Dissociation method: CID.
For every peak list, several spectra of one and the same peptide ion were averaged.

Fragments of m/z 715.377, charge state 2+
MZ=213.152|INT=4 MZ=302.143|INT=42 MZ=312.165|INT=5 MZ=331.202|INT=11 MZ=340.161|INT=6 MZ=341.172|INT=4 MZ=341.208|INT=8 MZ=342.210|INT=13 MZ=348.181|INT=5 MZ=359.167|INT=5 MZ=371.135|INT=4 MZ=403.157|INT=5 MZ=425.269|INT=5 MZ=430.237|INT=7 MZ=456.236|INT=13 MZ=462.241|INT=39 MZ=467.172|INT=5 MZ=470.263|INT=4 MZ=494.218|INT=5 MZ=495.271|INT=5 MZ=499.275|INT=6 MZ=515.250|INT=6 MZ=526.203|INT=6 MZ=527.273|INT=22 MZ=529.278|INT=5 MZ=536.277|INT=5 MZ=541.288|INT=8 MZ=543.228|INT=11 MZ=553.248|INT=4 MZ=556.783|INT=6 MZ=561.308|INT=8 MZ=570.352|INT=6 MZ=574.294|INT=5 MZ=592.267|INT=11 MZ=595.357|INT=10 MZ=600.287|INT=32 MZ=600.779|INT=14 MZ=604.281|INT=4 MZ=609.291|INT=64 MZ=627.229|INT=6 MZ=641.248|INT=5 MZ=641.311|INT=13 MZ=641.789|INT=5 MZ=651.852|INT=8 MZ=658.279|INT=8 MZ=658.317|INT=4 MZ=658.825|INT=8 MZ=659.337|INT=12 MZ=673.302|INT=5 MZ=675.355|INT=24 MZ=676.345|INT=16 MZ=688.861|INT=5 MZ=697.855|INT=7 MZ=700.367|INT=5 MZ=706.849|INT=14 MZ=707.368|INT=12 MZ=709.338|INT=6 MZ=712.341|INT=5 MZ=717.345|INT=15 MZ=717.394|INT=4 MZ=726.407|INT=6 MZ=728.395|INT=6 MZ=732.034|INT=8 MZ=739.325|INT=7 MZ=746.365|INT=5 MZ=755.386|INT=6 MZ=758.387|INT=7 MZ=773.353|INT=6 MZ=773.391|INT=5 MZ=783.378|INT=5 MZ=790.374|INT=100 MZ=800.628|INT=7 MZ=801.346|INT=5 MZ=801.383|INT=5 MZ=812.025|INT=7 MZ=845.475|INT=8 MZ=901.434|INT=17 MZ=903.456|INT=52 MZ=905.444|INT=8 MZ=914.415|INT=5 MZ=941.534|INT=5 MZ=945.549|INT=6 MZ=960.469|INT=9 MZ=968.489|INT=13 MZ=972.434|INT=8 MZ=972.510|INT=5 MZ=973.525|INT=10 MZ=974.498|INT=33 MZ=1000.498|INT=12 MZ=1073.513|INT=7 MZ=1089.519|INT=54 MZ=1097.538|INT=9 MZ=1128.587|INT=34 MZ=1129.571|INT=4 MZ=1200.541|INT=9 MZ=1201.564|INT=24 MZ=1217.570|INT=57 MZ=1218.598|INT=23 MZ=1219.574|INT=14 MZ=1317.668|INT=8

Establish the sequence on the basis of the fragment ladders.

Neutral mass 1428.739 Da (precursor m/z 715.377, 2+).

Starting from water plus a proton (19.018), the y series reads from the C-terminus:
y? 331.202: +312.184 = maybe R + R
y? 462.241: +131.039 = M
y? 561.308: +99.067 = V
y? 675.355: +114.047 = N
y? 790.374: +115.019 = D
y? 903.456: +113.082 = L/I
y? 974.498: +71.042 = A
y? 1089.519: +115.021 = D
y? 1217.570: +128.051 = Q
Last y ion to MH+: 212.18 = unidentified residues

Beginning at a proton (1.007), read the b ions from the N-terminus:
b2 213.152: +212.145 = a gap that fits L/I + V (order open)
b3 341.208: +128.056 = Q
b4 456.236: +115.028 = D
b5 527.273: +71.037 = A
b7 755.386: +228.113 = a gap that fits D + L/I, or E + V, or M + P (order open)
b9 968.489: +213.103 = a gap that fits G + R, or N + V (order open)

So far the sequence reads <212.145>QDALDNVM<312.184>, with masses in place of the unread parts. Each L may be isoleucine.

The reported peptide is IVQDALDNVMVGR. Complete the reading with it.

- IV: calculated 212.152, observed 212.145
- VGR: calculated 312.191, observed 312.184
Its calculated mass is 1428.739 Da, and the precursor gives 1428.739.

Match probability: 99%
Marked peaks:
- y3, 331.202
- y4, 462.241
- y5, 561.308
- y6, 675.355
- y7, 790.374
- y8, 903.456
- y9, 974.498
- y10, 1089.519
- y11, 1217.570
- y11++, 609.291
- y12++, 658.825
- b2, 213.152
- b3, 341.208
- b4, 456.236
- b5, 527.273
- b7, 755.386
- b9, 968.489
- y6-NH3, 658.317
- y7-NH3, 773.353
- y11-NH3, 1200.541
- y11-H2O++, 600.287
- y11-NH3++, 600.779
- a5, 499.275
- precursor-NH3++, 706.849